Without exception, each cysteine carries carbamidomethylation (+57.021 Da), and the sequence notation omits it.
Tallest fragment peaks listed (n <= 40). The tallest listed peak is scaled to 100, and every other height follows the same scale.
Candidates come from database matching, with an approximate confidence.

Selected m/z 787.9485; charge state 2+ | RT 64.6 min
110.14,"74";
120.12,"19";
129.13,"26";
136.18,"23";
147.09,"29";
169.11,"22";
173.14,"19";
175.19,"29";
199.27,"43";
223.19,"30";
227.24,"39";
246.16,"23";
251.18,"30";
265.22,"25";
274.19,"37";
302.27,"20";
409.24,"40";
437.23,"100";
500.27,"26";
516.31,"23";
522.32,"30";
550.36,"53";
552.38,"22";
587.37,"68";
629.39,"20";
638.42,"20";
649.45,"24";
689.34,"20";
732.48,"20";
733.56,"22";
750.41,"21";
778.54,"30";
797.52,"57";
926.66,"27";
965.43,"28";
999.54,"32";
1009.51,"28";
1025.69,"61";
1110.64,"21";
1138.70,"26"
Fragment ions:
147.09 y1 +K
246.16 y2 +V
516.31 y5 +GNV
629.39 y6 +L
797.52 y8 +PA
926.66 y9 +E
1025.69 y10 +V
1138.70 y11 +I
638.42 y12++ +H
437.23 b4
550.36 b5 +I
649.45 b6 +V
778.54 b7 +E
129.13 y1-H2O
169.11 b2-H2O
409.24 a4
522.32 a5
110.14 H immonium
ID: GEIHIVEPALGNVVK
Conf.: 99%
Chemical formula: C71H119N19O21
Mass error: -0.2 ppm
Explained intensity: 52%
Backbone bonds with an ion: 9 of 14
Observed mass: 1573.882 Da

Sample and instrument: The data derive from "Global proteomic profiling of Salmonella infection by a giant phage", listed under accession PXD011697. Sample source (organism): Salmonella phage SPN3US. Sample details: material: cells; medium: M9CA medium with glucose. The proteins had been digested by trypsin. MS/MS acquired on Orbitrap Fusion Lumos. Fragment masses are of low resolution, good to about 0.5 m/z.